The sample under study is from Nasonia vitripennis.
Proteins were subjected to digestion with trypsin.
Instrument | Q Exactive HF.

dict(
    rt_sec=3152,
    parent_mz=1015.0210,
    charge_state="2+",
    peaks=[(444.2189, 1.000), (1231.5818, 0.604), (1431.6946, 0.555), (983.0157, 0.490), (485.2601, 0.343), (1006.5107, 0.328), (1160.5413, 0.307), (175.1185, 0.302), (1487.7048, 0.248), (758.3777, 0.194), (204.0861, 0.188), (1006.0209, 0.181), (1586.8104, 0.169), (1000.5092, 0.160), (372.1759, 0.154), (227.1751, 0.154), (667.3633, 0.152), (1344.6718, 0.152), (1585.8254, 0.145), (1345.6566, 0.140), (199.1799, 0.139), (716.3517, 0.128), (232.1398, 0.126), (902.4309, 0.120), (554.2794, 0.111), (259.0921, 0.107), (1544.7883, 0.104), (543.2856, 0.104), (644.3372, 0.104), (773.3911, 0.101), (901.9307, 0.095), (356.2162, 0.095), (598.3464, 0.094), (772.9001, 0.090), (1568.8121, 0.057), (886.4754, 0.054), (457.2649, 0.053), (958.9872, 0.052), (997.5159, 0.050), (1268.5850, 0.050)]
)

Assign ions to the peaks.
175.1185 (y1), 199.1799 (a2), 227.1751 (b2), 259.0921 (EE internal), 356.2162 (b3), 372.1759 (LEE internal), 444.2189 (y4), 457.2649 (a4), 485.2601 (b4), 543.2856 (y5), 598.3464 (b5), 644.3372 (y6), 667.3633 (b6-H2O), 716.3517 (y13++), 758.3777 (y7), 772.9001 (y14++), 886.4754 (y8), 901.9307 (y16++), 902.4309 (y16++ isotope), 1000.5092 (y9), 1006.0209 (precursor-H2O++), 1006.5107 (precursor-NH3++), 1160.5413 (y10), 1231.5818 (y11), 1344.6718 (y12), 1431.6946 (y13), 1544.7883 (y14), 1568.8121 (b14-NH3), 1585.8254 (b14)

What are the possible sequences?
ILEEISIAC[Carbamidomethyl]NKNTVPGDR (confidence 0.99)

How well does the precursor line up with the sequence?
The calculated m/z equals 1015.0228; accordingly, the error equals -1.7 ppm.

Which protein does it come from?
Serine hydroxymethyltransferase (A0A7M6UVA2), residues 384 to 401; the same sequence is also encoded elsewhere (other genes: 1).